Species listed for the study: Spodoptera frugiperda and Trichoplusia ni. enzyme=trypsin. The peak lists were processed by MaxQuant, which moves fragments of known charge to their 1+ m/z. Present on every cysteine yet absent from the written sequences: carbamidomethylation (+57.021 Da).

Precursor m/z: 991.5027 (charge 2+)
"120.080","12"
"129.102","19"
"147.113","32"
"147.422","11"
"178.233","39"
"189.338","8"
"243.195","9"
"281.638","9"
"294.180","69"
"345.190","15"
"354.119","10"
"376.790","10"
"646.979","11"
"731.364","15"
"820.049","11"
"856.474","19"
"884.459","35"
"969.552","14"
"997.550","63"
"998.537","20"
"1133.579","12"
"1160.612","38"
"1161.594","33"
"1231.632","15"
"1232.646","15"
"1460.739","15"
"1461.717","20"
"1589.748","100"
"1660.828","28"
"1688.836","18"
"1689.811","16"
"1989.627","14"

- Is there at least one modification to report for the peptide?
  No.

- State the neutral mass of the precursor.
  A neutral mass of 1980.991 Da follows from (m/z − 1.00728) × 2.

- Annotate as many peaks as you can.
  120.080 [immonium F], 129.102 [y1-H2O], 147.113 [y1], 294.180 [y2], 345.190 [b3], 884.459 [b8], 969.552 [a9], 997.550 [b9], 1160.612 [b10], 1231.632 [b11], 1232.646 [b11 13C], 1460.739 [b13], 1589.748 [b14], 1660.828 [a15], 1688.836 [b15]

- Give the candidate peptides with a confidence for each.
  TSRPNTNILYANDEVFK
Match confidence: high, 99%

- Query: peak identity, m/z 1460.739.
  For m/z 1460.739, the assignment is b13: the first 13 residues (TSRPNTNILYAND), charge 1+.

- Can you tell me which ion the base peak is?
  mz=1589.748; ion=b14; description=the first 14 residues (TSRPNTNILYANDE), charge 1+

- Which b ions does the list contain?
  b3, b8, b9, b10, b11, b13, b14 and b15.